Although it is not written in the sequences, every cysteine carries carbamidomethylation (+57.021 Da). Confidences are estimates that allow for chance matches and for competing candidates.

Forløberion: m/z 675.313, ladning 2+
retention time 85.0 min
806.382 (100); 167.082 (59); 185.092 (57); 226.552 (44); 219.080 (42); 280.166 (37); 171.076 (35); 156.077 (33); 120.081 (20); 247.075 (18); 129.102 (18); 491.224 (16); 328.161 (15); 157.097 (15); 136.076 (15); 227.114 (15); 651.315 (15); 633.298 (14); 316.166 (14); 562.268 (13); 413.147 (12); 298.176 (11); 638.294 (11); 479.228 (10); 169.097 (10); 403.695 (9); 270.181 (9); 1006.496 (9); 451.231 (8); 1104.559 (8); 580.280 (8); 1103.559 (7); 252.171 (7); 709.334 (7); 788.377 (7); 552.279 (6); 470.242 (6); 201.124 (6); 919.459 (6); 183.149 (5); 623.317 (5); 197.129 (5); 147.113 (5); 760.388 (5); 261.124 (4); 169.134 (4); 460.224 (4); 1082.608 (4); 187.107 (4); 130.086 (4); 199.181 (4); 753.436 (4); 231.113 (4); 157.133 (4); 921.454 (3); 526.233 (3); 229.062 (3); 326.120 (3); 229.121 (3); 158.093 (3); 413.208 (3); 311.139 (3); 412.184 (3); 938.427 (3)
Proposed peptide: DMPSIPAFYTAH
How sure: 99%
Could also be: n/a
Mods: none | Calculated monoisotopic mass: 1348.6122 Da | Source protein: ABC-type dipeptide transport system, periplasmic component (Ferpe_0409, H9UAK6) | Position in protein: 519-530 | Protein's organism: Fervidobacterium pennivorans | Termini: one end was not made by the enzyme | Stretches of unproven order: D1-M2
Assignments: y1+ +H (156.077) | y2+ +A (227.114) | y3+ +T (328.161) | y4+ +Y (491.224) | y5+ +F (638.294) | y6+ +A (709.334) | y7+ +P (806.382) | y7++ (403.695) | y8+ +I (919.459) | y9+ +S (1006.496) | y10+ +P (1103.559) | y10++ (552.279) | b2+ +DM (247.075) | y7-H2O+ (788.377) | y8-H2O++ (451.231) | b2-H2O+ (229.062) | b3-H2O+ (326.120) | b4-H2O+ (413.147) | b5-H2O+ (526.233) | a2+ (219.080) | int. PS-CO (157.097) | int. PS-H2O (167.082) | int. PA (169.097) | int. PS (185.092) | int. SI (201.124) | int. PSI-H2O (280.166) | int. PSI (298.176) | int. FY (311.139) | int. PAF (316.166) | int. FYT (412.184) | int. PAFY (479.228) | int. PAFYT (580.280) | int. PAFYTA (651.315) | immonium F (120.081) | immonium Y (136.076) | y10+ iso1 (1104.559)

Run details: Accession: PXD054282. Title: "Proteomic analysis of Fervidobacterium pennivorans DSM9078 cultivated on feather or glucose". Sample species: Fervidobacterium pennivorans DSM 9078. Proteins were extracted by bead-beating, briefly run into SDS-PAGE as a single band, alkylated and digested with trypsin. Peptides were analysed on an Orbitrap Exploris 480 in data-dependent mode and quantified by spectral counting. Sample conditions: strain: DSM 9078; genome: CP003260. The proteins had been digested by trypsin. The mass spectrometer used for acquisition was Orbitrap Exploris 480.